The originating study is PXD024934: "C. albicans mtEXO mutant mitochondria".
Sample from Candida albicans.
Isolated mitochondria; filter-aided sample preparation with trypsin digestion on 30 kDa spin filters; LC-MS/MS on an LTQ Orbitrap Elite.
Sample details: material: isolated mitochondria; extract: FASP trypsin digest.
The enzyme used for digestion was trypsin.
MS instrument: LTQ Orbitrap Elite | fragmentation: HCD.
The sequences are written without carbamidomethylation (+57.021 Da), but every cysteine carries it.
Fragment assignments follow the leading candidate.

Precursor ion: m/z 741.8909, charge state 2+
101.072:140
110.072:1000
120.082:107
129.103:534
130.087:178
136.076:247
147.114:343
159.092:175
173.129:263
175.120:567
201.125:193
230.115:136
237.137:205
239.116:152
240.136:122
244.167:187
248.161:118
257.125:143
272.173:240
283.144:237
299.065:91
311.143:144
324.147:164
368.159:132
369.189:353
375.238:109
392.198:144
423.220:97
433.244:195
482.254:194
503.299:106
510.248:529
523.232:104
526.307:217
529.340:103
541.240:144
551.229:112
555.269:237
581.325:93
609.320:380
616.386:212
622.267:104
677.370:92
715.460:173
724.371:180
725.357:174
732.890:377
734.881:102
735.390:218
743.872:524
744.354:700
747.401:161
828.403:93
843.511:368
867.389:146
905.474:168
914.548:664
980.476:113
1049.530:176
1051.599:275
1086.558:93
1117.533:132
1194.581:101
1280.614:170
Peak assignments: 175.120 -> y1+, 375.238 -> y3+, 503.299 -> y4+, 616.386 -> y5+, 715.460 -> y6+, 843.511 -> y7+, 914.548 -> y8+, 1051.599 -> y9+, 526.307 -> y9++, 677.370 -> y12++, 867.389 -> b8+, 980.476 -> b9+, 551.229 -> b5-H2O+, 622.267 -> b6-H2O+, 732.890 -> precursor-H2O++, 101.072 -> Imm-Q, 110.072 -> Imm-H
Proposed sequence: ESNTHAQVLQSIR
ID confidence: 99%
Other possibilities: nothing close
Mods: none
Chemical formula: C61H103N21O22
Monoisotopic mass: 1481.7587 Da
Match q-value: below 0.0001
Protein match: Uncharacterized protein (CAALFM_C204730WA, A0A1D8PH86)
Position in protein: 185-197
Organism: Candida albicans
Precursor neutral mass: 1481.767 Da
Residues the ladder does not order: S2-T4, S11-I12